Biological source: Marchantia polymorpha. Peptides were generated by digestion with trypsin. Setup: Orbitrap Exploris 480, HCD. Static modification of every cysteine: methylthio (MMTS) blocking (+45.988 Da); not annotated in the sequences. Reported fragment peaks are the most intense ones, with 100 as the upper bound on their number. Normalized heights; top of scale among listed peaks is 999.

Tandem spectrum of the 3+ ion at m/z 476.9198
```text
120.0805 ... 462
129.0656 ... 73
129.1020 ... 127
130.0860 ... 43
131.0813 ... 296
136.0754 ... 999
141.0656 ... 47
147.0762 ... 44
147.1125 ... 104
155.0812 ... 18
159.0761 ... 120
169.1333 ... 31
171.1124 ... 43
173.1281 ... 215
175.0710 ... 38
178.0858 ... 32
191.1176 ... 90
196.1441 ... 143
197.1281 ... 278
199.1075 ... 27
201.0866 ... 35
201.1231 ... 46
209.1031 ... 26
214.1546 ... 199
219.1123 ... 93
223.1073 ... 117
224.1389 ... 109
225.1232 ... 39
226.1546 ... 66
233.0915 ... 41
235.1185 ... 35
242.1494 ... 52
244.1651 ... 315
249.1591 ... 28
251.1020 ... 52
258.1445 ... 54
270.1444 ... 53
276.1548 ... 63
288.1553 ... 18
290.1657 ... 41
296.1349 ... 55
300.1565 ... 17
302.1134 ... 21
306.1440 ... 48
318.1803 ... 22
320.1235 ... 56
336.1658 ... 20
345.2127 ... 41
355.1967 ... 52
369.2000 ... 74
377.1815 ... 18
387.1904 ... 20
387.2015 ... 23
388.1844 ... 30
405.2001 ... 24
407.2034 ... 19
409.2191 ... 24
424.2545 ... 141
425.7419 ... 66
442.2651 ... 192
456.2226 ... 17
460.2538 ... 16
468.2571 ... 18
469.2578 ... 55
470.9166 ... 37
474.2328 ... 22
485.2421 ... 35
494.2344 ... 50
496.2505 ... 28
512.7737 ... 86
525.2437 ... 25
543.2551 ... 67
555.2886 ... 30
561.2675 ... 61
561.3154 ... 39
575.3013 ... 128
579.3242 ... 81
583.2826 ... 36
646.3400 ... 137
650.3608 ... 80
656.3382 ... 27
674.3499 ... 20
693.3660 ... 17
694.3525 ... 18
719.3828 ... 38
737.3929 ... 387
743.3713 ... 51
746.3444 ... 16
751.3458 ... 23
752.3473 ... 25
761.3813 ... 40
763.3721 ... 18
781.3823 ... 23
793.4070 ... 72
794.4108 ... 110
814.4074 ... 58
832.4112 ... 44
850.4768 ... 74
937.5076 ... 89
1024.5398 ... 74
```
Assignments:
  147.1125 y1
  244.1651 y2
  345.2127 y3
  442.2651 y4
  579.3242 y5
  290.1657 y5++
  650.3608 y6
  737.3929 y7
  369.2000 y7++
  850.4768 y8
  425.7419 y8++
  937.5076 y9
  469.2578 y9++
  1024.5398 y10
  512.7737 y10++
  242.1494 b2
  129.1020 y1-H2O
  130.0860 y1-NH3
  226.1546 y2-H2O
  424.2545 y4-H2O
  561.3154 y5-H2O
  719.3828 y7-H2O
  460.2538 y9-H2O++
  224.1389 b2-H2O
  225.1232 b2-NH3
  387.2015 b3-H2O
  388.1844 b3-NH3
  474.2328 b4-H2O
  561.2675 b5-H2O
  674.3499 b6-H2O
  761.3813 b7-H2O
  832.4112 b8-H2O
  485.2421 b9-H2O++
  214.1546 a2
  470.9166 prec-H2O+++
  131.0813 int SA-CO
  141.0656 int SA-H2O
  147.0762 int SS-CO
  159.0761 int SA
  171.1124 int PT-CO
  173.1281 int SI-CO
  175.0710 int SS
  199.1075 int PT
  201.1231 int SI
  209.1031 int AH
  223.1073 int YS-CO
  233.0915 int YS-H2O
  235.1185 int HP
  251.1020 int YS
  270.1444 int SSI-H2O
  288.1553 int SSI
  296.1349 int SAH
  336.1658 int HPT
  407.2034 int AHPT
  409.2191 int ISAH
  136.0754 immonium Y
Putative peptide: QLYSSISAHPTPK
Conf.: 0.99
Modifications: none
Calculated mass: 1427.7409 Da
Precursor error: -2.3 ppm
Intensity explained: 66%
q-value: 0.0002
Specificity: one end was not made by the enzyme